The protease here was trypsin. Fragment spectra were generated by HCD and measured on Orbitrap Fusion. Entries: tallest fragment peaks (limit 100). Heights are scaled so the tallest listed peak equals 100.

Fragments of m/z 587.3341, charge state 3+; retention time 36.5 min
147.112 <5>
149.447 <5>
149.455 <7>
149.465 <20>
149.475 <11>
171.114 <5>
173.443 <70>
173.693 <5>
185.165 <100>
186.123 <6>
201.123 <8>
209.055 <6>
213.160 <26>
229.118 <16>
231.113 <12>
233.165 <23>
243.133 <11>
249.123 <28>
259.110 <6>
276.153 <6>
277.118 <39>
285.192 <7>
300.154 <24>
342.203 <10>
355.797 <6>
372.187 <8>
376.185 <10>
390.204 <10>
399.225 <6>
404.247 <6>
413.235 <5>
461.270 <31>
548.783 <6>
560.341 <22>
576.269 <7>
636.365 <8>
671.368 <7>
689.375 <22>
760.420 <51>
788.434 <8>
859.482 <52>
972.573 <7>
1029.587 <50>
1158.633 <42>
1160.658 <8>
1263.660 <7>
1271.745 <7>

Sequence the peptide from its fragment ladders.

With m/z 587.3341 and charge 3+, the precursor has a neutral mass of 1758.980 Da.

Beginning at water plus a proton (19.018), read the y ions from the C-terminus:
y1 147.112: +128.094 = K
y2 276.153: +129.041 = E
y3 404.247: +128.094 = K
y4 461.270: +57.023 = G
y5 560.341: +99.071 = V
y6 689.375: +129.034 = E
y7 760.420: +71.045 = A
y8 859.482: +99.062 = V
y9 972.573: +113.091 = L/I
y10 1029.587: +57.014 = G
y11 1158.633: +129.046 = E
From: last y ion; to: whole peptide (MH+); difference: 601.35 = a gap of unknown composition

b series, N-terminal end first, starting from the mass of a proton (1.007):
b2 213.160: +212.153 = possibly L/I + V (order not shown)
b3 342.203: +129.043 = E
b ion 788.434: +446.231 = a gap of unknown composition

From b 342.203, y 1158.633 and the neutral mass: 260.16 = possibly F + L/I (order not shown)

Result: <gap 212.153>E<gap 260.16>EGLVAEVGKEK, incomplete where a mass is shown. I and L are not distinguished.

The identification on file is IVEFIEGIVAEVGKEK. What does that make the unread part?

212.153 Da is IV, whose residues add up to 212.152.
260.16 Da is FI, whose residues add up to 260.152.
The peptide's calculated mass is 1758.977 Da.

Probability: 0.99
Identified fragments:
ion	m/z
y1	147.112
internal GI	171.114
a2	185.165
internal GK	186.123
internal VE-CO	201.123
b2	213.160
internal VE	229.118
internal IE	243.133
internal EF-CO	249.123
internal EF-H2O	259.110
y2	276.153
internal EF	277.118
internal VGK	285.192
internal IEG	300.154
b3	342.203
internal VEF	376.185
internal EFI	390.204
internal EGIV	399.225
y3	404.247
y4	461.270
y5	560.341
y12++	636.365
y6-H2O	671.368
y6	689.375
y7	760.420
b7	788.434
y8	859.482
y9	972.573
y10	1029.587
y11	1158.633
y12	1271.745